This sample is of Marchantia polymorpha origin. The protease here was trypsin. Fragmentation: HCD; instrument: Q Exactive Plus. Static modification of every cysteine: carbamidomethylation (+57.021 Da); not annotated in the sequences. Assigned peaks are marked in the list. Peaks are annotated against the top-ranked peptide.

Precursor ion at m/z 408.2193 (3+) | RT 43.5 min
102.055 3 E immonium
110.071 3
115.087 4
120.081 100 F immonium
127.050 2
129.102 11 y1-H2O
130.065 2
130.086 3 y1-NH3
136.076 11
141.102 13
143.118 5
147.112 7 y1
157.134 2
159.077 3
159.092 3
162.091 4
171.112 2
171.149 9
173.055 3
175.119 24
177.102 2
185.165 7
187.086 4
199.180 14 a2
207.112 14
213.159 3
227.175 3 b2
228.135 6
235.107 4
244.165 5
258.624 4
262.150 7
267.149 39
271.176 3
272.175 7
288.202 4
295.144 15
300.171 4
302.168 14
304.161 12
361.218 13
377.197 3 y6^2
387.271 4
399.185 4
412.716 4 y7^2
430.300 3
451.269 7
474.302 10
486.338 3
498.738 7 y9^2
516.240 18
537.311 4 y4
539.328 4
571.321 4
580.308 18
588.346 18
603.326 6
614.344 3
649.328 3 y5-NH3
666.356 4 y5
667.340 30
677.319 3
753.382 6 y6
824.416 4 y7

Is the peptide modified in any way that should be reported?
No modifications to list.

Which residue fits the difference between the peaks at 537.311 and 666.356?
The gap amounts to 129.045; the matching residue is glutamate (E) at residue mass 129.043.

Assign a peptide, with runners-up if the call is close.
LLGDASESFRK, 99%